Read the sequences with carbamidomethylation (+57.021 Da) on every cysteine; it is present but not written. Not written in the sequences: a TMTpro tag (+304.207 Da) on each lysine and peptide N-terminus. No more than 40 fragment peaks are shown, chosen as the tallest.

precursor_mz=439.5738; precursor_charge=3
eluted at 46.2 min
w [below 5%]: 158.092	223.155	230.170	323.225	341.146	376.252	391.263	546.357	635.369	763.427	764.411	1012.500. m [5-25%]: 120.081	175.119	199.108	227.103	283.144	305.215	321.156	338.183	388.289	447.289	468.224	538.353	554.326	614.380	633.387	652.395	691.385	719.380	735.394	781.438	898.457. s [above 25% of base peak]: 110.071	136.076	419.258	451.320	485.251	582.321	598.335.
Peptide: NYHIFYR
Confidence: very high
Modifications: only the fixed ones
Chemical formula: C57[13C]7H90N14[15N]2O14
Theoretical neutral mass: 1315.6998 Da
Precursor mass error: -0.2 ppm
Cleavages seen: 6 of 6
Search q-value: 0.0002
Precursor neutral mass: 1315.700 Da
Explained peaks: 175.12 y1 | 338.18 y2 | 485.25 y3 | 598.34 y4 | 735.39 y5 | 898.46 y6 | 419.26 b1 | 582.32 b2 | 719.38 b3 | 158.09 y1-NH3 | 321.16 y2-NH3 | 468.22 y3-NH3 | 391.26 a1 | 554.33 a2 | 691.39 a3 | 110.07 immonium H | 120.08 immonium F | 136.08 immonium Y | 305.22 intact tag

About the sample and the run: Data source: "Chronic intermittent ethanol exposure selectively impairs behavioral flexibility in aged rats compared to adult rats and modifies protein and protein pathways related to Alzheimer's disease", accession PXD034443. The sample was obtained from Rattus norvegicus. The peptides result from digestion with trypsin. Spectra were acquired on Q Exactive HF.